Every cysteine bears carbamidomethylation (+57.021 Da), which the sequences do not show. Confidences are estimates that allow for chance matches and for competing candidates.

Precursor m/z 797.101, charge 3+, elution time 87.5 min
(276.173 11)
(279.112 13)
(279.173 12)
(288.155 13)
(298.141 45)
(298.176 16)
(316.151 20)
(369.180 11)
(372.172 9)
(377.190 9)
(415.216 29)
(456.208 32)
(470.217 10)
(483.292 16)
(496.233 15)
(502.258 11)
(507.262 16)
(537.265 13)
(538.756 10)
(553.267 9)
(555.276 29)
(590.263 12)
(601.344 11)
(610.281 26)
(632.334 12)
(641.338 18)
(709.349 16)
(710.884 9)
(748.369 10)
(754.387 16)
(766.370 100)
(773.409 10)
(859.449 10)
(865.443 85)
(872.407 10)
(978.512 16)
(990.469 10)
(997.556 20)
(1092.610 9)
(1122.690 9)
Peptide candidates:
  DSIVSASDLPLSILIVGVGGADYK (prob. 0.90)
Theoretical neutral mass: 2388.2788 Da | Intensity explained: 58% | Bond coverage: 10 of 23 | Measured neutral mass: 2388.281 Da | Order taken from the database: D1-I3, A6-L14, A21-K24
Ions assigned:
  496.233 y4
  553.267 y5
  610.281 y6
  709.349 y7
  766.370 y8
  865.443 y9
  978.512 y10
  316.151 b3
  415.216 b4
  502.258 b5
  748.369 y8-H2O
  298.141 b3-H2O
  555.276 b6-H2O
  288.155 a3
  298.176 internal-PLS

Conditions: Organism of origin: Arabidopsis thaliana. The sample: extract: IgG bead affinity purification, in-gel tryptic digest. Protease used: trypsin. Mass spectrometer used: maXis.